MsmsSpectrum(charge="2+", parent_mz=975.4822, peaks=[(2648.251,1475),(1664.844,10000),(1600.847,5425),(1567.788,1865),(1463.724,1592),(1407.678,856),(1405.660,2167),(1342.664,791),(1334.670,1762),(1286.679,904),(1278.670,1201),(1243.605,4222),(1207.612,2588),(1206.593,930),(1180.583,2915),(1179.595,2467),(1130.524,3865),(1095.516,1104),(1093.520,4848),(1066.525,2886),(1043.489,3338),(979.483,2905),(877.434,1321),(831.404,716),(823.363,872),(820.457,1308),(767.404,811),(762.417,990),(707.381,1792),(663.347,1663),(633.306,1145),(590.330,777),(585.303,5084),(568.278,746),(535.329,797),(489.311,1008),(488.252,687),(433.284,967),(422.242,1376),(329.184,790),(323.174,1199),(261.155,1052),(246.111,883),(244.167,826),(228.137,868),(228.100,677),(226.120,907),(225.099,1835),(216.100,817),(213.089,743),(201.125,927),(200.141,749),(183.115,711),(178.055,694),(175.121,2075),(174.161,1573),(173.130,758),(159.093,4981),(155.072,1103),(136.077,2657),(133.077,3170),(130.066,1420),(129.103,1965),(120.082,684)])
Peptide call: GIDPPQVLSPDM(+15.99)VPPSER (confidence 99%)
Modified residues: oxidation on M12 | Chemical formula: C84H136N22O29S | Precursor mass error: -3.4 ppm | Share of listed intensity explained: 43% | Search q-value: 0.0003 | Protein: Epidermal growth factor receptor substrate 15-like 1 (EPS15L1, Q9UBC2) | Taxon: Homo sapiens | Observed mass: 1948.950 Da | Residues the ladder does not order: G1-D3, P5-Q6, P10-D11, M12-V13, P15-E17
Labelled peaks: 175.12 (y1), 488.25 (y4), 585.30 (y5), 831.40 (y7), 1043.49 (y9), 1130.52 (y10), 1243.61 (y11), 1342.66 (y12), 1567.79 (y14), 1664.84 (y15), 707.38 (b7), 820.46 (b8), 568.28 (y5-NH3), 767.40 (y7-CH4SO), 1066.53 (y10-CH4SO), 1278.67 (y12-CH4SO), 1600.85 (y15-CH4SO), 323.17 (internal-PPQ), 422.24 (internal-PPQV), 535.33 (internal-PPQVL)

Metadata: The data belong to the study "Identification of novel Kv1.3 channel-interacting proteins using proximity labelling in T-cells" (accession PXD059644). This one is from Homo sapiens. Experimental condition: strain: Jurkat clone E6-1; material: cells; medium: RPMI-1640 with 10% FBS. For digestion, trypsin was used. Spectra were acquired on Q Exactive. Note that fragments of known charge are reported as if singly charged.